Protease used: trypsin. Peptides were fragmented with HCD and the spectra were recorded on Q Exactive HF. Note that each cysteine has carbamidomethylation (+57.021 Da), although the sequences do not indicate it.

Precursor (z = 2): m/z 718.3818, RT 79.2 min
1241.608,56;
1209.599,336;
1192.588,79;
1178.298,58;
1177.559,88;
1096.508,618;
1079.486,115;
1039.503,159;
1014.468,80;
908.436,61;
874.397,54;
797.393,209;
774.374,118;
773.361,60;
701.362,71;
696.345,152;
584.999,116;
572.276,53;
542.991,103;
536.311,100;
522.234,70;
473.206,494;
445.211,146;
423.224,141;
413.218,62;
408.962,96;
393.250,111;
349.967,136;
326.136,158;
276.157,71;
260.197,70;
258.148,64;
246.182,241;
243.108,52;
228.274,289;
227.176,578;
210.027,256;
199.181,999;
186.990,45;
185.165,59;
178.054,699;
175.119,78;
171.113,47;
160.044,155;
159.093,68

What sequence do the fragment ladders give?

The precursor ion at m/z 718.3818 carries charge 2+, so its neutral mass is 1434.749 Da.

The y ladder begins at 19.018 (water plus a proton) and is read from the C-terminus:
y2 276.157: +257.139 = a gap that may be E + K, or R + T (this step gives no order)
y3 423.224: +147.067 = F
y4 536.311: +113.087 = L/I
y5 696.345: +160.034 = C(+57.02)
y6 797.393: +101.048 = T
y8 1039.503: +242.110 = a gap that may be E + L/I, or N + Q (this step gives no order)
y9 1096.508: +57.005 = G
y10 1209.599: +113.091 = L/I
Subtracting the last y ion from MH+: 226.16 = a gap consistent with L/I + L/I

What the steps support is (226.16 Da)LG(242.110 Da)TCLF(257.139 Da); they leave the rest open. Each L may be isoleucine.

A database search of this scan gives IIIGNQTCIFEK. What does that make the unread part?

226.16 = II (calculated 226.168)
242.110 = NQ (calculated 242.102)
257.139 = EK (calculated 257.138)
Calculated mass 1434.754 Da; observed 1434.749 Da.

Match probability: 90%
Identified fragments:
y2 276.157
y3 423.224
y4 536.311
y5 696.345
y6 797.393
y8 1039.503
y9 1096.508
y10 1209.599
b2 227.176
y2-H2O 258.148
y7-NH3 908.436
y9-NH3 1079.486
y10-NH3 1192.588
a2 199.181
internal IG 171.113
internal NQ 243.108
internal IGNQ 413.218